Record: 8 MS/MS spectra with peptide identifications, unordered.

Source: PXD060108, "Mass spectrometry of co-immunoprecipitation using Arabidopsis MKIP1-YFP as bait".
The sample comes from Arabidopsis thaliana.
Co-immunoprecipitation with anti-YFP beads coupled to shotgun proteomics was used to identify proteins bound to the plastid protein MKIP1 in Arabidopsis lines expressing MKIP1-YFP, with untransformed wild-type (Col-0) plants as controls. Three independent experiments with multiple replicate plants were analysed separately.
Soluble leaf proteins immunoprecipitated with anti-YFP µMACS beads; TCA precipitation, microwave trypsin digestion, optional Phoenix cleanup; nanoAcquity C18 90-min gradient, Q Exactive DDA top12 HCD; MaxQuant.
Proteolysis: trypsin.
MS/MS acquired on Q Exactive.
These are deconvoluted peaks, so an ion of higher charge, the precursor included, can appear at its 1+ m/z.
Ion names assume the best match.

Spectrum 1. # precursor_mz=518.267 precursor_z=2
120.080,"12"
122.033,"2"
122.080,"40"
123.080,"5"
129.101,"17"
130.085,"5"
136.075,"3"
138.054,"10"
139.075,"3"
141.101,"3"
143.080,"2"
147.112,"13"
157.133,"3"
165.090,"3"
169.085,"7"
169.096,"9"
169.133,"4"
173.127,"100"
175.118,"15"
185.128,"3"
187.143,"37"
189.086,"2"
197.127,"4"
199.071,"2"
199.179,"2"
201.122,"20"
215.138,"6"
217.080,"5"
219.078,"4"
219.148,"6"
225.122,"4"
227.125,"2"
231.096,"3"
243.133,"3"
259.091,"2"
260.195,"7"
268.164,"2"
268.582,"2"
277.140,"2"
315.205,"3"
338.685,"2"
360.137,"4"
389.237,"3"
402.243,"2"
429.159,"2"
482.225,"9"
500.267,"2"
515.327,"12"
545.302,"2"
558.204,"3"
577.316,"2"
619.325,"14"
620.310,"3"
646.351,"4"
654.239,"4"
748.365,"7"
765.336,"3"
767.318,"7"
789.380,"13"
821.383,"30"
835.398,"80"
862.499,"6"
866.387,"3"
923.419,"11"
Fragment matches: 147.112 y1 +K, 260.195 y2 +L, 389.237 y3 +E, 619.325 y5 +TE, 748.365 y6 +E, 835.398 y7 +S, 201.122 b2 +SI, 129.101 y1-H2O, 130.085 y1-NH3, 500.267 y4-H2O, 173.127 a2, 189.086 int. SE-CO, 199.071 int. SE-H2O, 215.138 int. EL-CO, 217.080 int. SE, 225.122 int. EL-H2O, 231.096 int. ET, 243.133 int. EL, 259.091 int. EE, 360.137 int. ETE
Call: SISETEELK
How sure: good, 90%
Chemical formula: C43H74N10O19; Calculated monoisotopic mass: 1034.5132 Da; Matched intensity: 49%

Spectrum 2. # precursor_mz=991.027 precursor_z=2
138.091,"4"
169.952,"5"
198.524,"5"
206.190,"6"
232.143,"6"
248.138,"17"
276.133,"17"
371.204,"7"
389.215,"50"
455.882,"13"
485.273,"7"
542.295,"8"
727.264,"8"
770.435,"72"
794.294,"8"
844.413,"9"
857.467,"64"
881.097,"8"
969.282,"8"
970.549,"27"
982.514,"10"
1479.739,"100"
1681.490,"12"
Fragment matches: 770.435 y7, 857.467 y8 +S, 970.549 y9 +I, 1479.739 y14, 276.133 b2 +QF, 389.215 b3 +L, 371.204 b3-H2O, 485.273 b4-NH3, 542.295 b5-NH3, 248.138 a2, 982.514 parent-NH3++
Call: QFLLGSSFMISPVLEQGK
How sure: good, 90%
Chemical formula: C91H145N21O26S; Calculated monoisotopic mass: 1980.0390 Da; Matched intensity: 80%

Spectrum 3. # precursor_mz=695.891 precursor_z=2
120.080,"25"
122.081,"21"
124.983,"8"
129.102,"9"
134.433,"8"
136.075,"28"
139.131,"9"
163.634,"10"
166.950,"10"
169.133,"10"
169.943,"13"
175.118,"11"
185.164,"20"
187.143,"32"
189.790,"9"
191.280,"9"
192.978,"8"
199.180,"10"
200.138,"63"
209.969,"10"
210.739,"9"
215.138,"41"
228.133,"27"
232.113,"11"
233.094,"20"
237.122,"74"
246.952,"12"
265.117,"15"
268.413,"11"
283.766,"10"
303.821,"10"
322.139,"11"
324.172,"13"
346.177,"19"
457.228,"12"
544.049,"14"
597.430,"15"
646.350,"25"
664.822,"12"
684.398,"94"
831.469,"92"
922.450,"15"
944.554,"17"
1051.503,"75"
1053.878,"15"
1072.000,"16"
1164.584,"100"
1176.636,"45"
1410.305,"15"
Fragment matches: 175.118 y1 +R, 684.398 y6, 831.469 y7 +F, 944.554 y8 +L, 1176.636 y10 +TM, 215.138 b2 +TI, 187.143 a2, 346.177 int. ITM, 120.080 Imm-F
Call: TITMLFPAVLER
How sure: good, 90%
Chemical formula: C64H107N15O17S; Calculated monoisotopic mass: 1389.7690 Da; Matched intensity: 32%

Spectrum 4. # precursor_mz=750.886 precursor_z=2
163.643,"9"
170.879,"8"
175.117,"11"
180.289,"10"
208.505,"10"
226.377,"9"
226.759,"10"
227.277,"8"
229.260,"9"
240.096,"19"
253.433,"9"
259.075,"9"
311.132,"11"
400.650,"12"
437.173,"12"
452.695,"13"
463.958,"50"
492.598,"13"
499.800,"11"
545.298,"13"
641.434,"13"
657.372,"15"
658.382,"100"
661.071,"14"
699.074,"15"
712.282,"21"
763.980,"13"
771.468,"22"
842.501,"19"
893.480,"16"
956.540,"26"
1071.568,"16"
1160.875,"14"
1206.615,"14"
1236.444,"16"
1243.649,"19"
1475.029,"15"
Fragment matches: 175.117 y1 +R, 545.298 y4 +EQI, 658.382 y5 +L, 771.468 y6 +I, 842.501 y7 +A, 956.540 y8 +N, 1071.568 y9 +D, 1243.649 y11 +AT, 240.096 b2-H2O, 311.132 b3-H2O, 712.282 b7-H2O
Call: EQATDNAILEQIR
How sure: firm, 99%
Chemical formula: C62H105N19O24; Calculated monoisotopic mass: 1499.7580 Da; Matched intensity: 44%

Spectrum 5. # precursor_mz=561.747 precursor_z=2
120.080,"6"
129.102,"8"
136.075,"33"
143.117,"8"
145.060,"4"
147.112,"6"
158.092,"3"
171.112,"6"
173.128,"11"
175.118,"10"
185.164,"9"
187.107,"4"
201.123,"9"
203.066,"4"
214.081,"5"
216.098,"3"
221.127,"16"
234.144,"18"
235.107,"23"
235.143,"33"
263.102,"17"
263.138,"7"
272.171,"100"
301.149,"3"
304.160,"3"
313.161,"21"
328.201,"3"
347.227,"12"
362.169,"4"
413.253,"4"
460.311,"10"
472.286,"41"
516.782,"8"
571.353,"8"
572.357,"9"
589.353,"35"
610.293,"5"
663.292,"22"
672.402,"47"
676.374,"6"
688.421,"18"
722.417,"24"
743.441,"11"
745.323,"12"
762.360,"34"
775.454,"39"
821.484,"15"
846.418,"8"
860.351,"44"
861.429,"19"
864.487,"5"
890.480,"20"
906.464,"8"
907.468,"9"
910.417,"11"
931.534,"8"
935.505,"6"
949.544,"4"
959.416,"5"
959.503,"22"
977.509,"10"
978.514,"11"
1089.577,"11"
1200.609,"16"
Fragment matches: 175.118 y1 +R, 272.171 y2 +P, 745.323 y6, 860.351 y7 +D, 959.416 y8 +V, 263.138 b2 +YV, 158.092 y1-NH3, 235.143 a2, 136.075 Imm-Y
Call: YVDGWDDPR
How sure: firm, 99%
Chemical formula: C50H67N13O17; Calculated monoisotopic mass: 1121.4778 Da; Matched intensity: 26%

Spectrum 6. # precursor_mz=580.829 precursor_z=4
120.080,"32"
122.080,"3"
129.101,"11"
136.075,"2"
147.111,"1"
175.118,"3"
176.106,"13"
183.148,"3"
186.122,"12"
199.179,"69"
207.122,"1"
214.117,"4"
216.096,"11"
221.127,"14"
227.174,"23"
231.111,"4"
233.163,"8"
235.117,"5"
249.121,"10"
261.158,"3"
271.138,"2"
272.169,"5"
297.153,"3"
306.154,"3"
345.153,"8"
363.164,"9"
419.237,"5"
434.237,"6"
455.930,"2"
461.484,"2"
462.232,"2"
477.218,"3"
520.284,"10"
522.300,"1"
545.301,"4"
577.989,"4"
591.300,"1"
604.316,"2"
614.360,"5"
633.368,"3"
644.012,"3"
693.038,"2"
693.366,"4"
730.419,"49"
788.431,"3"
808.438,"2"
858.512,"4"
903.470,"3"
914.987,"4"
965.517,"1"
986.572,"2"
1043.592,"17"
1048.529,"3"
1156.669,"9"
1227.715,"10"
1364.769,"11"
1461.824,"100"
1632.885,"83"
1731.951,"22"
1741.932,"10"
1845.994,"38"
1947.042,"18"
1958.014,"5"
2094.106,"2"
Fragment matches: 175.118 y1 +R, 272.169 y2 +P, 419.237 y3 +F, 520.284 y4 +T, 633.368 y5 +L, 730.419 y6 +P, 858.512 y7 +K, 986.572 y8 +Q, 1043.592 y9 +G, 522.300 y9++, 1156.669 y10 +L, 1227.715 y11 +A, 614.360 y11++, 1364.769 y12 +H, 1461.824 y13 +P, 788.431 y14++ +N, 1632.885 y15 +G, 1731.951 y16 +V, 577.989 y16+++, 1845.994 y17 +N, 1947.042 y18 +T, 2094.106 y19 +F, 227.174 b2 +II, 808.438 y15-NH3++, 914.987 y17-NH3++, 965.517 y18-NH3++, 199.179 a2, 186.122 int. NV-CO, 207.122 int. PH-CO, 214.117 int. NV, 216.096 int. TN, 221.127 int. FT-CO, 231.111 int. FT-H2O, 233.163 int. IF-CO, 235.117 int. PH, 249.121 int. FT, 261.158 int. IF, 271.138 int. NVG, 306.154 int. PHA, 345.153 int. FTN-H2O, 363.164 int. FTN, 462.232 int. FTNV, 604.316 int. PHALGQ, 120.080 Imm-F
Call: IIFTNVGNPHALGQKPLTFPR
How sure: firm, 99%
Chemical formula: C108H170N30O27; Calculated monoisotopic mass: 2319.2852 Da; Matched intensity: 88%

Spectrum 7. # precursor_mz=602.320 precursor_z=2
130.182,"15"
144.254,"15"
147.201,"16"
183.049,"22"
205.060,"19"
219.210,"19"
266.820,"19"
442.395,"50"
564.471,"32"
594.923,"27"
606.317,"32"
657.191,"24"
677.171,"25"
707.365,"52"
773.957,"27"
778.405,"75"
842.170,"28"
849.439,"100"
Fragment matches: 606.317 y6, 707.365 y7 +T, 778.405 y8 +A, 849.439 y9 +A
Call: SGPLAATTSAATR
How sure: good, 90%
Chemical formula: C49H86N16O19; Calculated monoisotopic mass: 1202.6255 Da; Matched intensity: 43%

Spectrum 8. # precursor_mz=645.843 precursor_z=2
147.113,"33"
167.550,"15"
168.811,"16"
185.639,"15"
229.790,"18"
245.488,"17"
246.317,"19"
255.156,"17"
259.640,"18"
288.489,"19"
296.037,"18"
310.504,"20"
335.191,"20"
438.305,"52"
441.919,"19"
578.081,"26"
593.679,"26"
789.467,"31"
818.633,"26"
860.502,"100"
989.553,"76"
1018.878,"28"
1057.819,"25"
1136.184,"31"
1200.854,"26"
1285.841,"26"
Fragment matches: 147.113 y1 +K, 335.191 y3 +ST, 789.467 y7, 860.502 y8 +A, 989.553 y9 +E
Call: EATEALDLLSTK
How sure: good, 90%
Chemical formula: C55H95N13O22; Calculated monoisotopic mass: 1289.6715 Da; Matched intensity: 35%